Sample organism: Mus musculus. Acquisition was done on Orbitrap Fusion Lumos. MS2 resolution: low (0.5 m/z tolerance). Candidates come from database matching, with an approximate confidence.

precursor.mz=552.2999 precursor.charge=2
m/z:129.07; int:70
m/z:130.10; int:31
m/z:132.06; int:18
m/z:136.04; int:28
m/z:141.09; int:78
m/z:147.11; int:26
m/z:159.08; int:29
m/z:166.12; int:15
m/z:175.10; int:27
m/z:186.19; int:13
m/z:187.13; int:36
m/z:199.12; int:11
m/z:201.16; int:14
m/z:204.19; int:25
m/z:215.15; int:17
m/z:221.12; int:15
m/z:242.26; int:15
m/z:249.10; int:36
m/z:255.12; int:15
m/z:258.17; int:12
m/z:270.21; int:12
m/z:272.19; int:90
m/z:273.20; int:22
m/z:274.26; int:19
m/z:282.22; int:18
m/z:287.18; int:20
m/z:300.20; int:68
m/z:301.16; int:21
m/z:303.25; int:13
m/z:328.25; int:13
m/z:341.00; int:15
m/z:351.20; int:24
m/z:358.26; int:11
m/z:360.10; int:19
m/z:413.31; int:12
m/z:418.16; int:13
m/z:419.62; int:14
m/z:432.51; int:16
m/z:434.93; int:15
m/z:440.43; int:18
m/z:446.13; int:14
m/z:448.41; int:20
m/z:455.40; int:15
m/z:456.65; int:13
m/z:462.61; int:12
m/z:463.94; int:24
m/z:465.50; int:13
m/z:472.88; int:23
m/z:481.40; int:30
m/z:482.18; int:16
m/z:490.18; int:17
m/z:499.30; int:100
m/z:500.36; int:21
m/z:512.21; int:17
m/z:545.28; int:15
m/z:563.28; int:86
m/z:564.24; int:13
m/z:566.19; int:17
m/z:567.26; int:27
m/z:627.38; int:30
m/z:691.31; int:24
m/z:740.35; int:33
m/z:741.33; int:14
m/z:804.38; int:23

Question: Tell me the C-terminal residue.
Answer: Lysine (K).

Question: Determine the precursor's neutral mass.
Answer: 1102.585 Da, i.e. (m/z − 1.00728) × 2.

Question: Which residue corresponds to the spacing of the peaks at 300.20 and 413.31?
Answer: The gap comes to 113.11. The residue that fits is leucine or isoleucine (L/I), residue mass 113.08.

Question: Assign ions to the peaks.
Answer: 147.11 is y1 | 204.19 is y2 | 351.20 is y3 | 563.28 is y5 | 691.31 is y6 | 804.38 is y7 | 300.20 is b2 | 413.31 is b3 | 129.07 is y1-H2O | 186.19 is y2-H2O | 187.13 is y2-NH3 | 545.28 is y5-H2O | 282.22 is b2-H2O | 272.19 is a2 | 159.08 is immonium W | 564.24 is y5 M+1

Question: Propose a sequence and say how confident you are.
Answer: LWLKPDM(ox)GK
Confidence: 99%

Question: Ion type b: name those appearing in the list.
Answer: b2 and b3.

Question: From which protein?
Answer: Rabphilin-3A (Rph3a, P47708), residues 579 to 587.